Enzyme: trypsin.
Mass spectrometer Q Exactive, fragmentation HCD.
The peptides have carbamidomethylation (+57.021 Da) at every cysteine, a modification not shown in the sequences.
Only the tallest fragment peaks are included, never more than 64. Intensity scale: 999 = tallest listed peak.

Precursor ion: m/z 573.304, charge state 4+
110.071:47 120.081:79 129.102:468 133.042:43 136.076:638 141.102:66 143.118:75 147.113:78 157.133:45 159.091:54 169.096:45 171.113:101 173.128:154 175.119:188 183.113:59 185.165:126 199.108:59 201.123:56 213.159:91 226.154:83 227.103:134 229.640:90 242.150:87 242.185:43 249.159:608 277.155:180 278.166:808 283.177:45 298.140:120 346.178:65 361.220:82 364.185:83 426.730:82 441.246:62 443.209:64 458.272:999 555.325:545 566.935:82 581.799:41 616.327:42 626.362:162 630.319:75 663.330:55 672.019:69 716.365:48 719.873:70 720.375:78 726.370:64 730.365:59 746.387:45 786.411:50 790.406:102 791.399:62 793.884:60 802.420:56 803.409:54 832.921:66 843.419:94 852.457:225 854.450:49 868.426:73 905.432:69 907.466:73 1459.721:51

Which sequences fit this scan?
IYSLKVECGPKYPEAPPSVR
How sure: firm, 99%

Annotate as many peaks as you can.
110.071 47 n/a
120.081 79 n/a
129.102 468 n/a
133.042 43 imm. C(cam)
136.076 638 imm. Y
141.102 66 int. AP-28
143.118 75 n/a
147.113 78 n/a
157.133 45 n/a
159.091 54 n/a
169.096 45 int. AP
171.113 101 n/a
173.128 154 int. SL-28
175.119 188 y1
183.113 59 int. SL-18
185.165 126 n/a
199.108 59 int. PE-28
201.123 56 int. SL
213.159 91 n/a
226.154 83 int. PK
227.103 134 int. PE
229.640 90 y4(2+)
242.150 87 n/a
242.185 43 int. LK
249.159 608 a2
277.155 180 b2
278.166 808 y5(2+)
283.177 45 int. GPK
298.140 120 int. PEA
346.178 65 b3-18
361.220 82 y3
364.185 83 b3
426.730 82 y8(2+)
441.246 62 y4-17
443.209 64 int. CGPK
458.272 999 y4
555.325 545 y5
566.935 82 n/a
581.799 41 n/a
616.327 42 n/a
626.362 162 y6
630.319 75 n/a
663.330 55 n/a
672.019 69 y18(3+)
716.365 48 n/a
719.873 70 b12(2+)
720.375 78 b12(2+) iso1
726.370 64 y19(3+)
730.365 59 n/a
746.387 45 n/a
786.411 50 n/a
790.406 102 n/a
791.399 62 n/a
793.884 60 y14(2+)
802.420 56 n/a
803.409 54 n/a
832.921 66 b14(2+)
843.419 94 y15(2+)
852.457 225 y8
854.450 49 n/a
868.426 73 n/a
905.432 69 n/a
907.466 73 y16(2+)
1459.721 51 n/a